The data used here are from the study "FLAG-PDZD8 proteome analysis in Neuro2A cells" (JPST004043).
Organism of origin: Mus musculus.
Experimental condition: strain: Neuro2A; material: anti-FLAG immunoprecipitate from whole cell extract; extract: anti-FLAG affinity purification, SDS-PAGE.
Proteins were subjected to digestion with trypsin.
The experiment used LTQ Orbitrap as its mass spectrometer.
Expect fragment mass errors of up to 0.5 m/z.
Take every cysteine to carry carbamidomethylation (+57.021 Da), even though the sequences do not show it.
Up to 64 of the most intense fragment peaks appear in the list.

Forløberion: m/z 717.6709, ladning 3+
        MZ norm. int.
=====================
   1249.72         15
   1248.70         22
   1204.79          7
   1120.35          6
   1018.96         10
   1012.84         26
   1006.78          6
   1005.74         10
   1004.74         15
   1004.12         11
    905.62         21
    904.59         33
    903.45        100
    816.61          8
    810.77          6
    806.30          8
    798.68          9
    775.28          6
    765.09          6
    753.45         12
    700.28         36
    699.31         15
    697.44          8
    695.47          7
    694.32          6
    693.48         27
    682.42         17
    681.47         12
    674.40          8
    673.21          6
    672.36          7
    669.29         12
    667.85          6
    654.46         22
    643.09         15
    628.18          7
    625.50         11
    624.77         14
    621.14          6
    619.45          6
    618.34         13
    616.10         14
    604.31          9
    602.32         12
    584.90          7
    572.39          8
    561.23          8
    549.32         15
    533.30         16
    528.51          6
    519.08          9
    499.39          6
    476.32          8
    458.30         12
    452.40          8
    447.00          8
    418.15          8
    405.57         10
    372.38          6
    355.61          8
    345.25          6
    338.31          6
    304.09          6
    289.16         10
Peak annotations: 289.16 (b2) | 304.09 (y2) | 452.40 (y8^2) | 458.30 (y4-H2O) | 476.32 (y4) | 533.30 (y5) | 624.77 (b10^2) | 674.40 (b5) | 693.48 (y6) | 694.32 (y6 iso1) | 806.30 (y7) | 903.45 (y8) | 904.59 (y8 iso1) | 1004.74 (y9) | 1005.74 (y9 iso1) | 1204.79 (y11) | 1248.70 (b10) | 1249.72 (b10 iso1)
Peptide matches:
#1 KCQEKCLAETPLCGATER, probability 99%
Mods: only the fixed ones; Elemental formula: C86H147N27O31S3; Precursor mass error: -0.5 ppm; Intensity explained: 41%; Protein match: PDZ domain-containing protein 8 (Pdzd8, B9EJ80); Residues: 872-889; Organism: Mus musculus; Precursor neutral mass: 2149.991 Da